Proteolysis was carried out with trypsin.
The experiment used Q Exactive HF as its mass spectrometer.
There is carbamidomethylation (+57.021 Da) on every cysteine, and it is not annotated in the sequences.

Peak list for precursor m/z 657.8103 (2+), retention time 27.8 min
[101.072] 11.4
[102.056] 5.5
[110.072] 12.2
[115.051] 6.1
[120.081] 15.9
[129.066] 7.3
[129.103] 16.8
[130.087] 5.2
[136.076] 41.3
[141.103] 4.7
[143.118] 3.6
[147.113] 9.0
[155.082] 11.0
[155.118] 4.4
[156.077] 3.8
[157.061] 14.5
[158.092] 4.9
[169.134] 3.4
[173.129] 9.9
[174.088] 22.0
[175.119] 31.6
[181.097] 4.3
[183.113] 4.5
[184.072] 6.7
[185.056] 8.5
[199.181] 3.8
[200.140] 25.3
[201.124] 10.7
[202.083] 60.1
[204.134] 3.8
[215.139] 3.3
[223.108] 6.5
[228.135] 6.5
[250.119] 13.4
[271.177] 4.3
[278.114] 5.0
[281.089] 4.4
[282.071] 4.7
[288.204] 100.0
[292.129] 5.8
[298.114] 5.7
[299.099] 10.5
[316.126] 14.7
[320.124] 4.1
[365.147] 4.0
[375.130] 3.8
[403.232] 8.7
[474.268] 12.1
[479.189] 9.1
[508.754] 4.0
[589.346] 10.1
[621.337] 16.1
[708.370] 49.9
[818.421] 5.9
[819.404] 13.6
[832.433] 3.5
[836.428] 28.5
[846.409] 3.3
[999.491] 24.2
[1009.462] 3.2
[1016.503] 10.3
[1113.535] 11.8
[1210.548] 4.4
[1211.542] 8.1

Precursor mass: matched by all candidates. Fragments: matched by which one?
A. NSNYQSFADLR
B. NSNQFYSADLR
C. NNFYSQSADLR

Answer: A, NSNYQSFADLR.

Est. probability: 0.99
What each peak is: 288.204 is y2; 202.083 is b2; 708.370 is y6; 136.076 is Imm-Y; 175.119 is y1; 836.428 is y7; 999.491 is y8; 174.088 is a2; 621.337 is y5; 120.081 is Imm-F; 316.126 is b3; 819.404 is y7-NH3; 250.119 is int(NY-CO); 474.268 is y4; 1113.535 is y9; 101.072 is Imm-Q; 299.099 is b3-NH3; 479.189 is b4; 403.232 is y3; 185.056 is b2-NH3; 184.072 is b2-H2O; 818.421 is y7-H2O; 292.129 is int(YQ); 298.114 is b3-H2O; 278.114 is int(NY); 158.092 is y1-NH3; 271.177 is y2-NH3; 365.147 is int(SNY)